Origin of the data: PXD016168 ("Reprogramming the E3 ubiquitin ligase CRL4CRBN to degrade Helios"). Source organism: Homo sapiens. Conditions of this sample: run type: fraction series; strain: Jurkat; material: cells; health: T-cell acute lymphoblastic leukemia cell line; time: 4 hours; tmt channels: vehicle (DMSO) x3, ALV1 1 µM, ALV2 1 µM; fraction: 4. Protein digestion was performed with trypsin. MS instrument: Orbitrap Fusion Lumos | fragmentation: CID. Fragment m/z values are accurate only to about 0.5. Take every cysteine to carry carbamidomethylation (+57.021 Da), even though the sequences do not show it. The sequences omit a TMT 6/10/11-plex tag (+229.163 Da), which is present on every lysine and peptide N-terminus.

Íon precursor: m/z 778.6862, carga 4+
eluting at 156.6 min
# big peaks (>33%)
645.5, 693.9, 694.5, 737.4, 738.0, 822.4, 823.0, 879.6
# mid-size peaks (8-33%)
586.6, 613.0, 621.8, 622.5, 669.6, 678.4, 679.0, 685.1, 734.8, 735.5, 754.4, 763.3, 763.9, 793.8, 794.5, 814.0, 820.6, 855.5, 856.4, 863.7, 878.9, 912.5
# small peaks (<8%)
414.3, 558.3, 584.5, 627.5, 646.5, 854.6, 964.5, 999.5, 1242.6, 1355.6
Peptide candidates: {"AIGSSPLGSGEGLLGLSPGPN[+0.9840]GHSHLLK": "moderate, 70%"}
Fragment assignments: 693.9 is y11 2+ | 822.4 is y14 2+ | 645.5 is b5 or y10 2+ | 737.4 is y12 2+ | 855.5 is b7 | 678.4 is b13 2+ | 863.7 is b17 2+ | 878.9 is y15 2+ | 621.8 is b12 2+ | 734.8 is b14 2+ | 763.3 is b15 2+ | 856.4 is b7 isotope | 754.4 is b15-H2O 2+ | 912.5 is b8 | 793.8 is y13 2+ | 586.6 is y15 3+ | 999.5 is b9 | 414.3 is b2 | 964.5 is y17 2+ | 1242.6 is b12 | 854.6 is b17-H2O 2+ | 627.5 is b5-H2O | 1355.6 is b13 | 558.3 is b4 | 584.5 is y3-H2O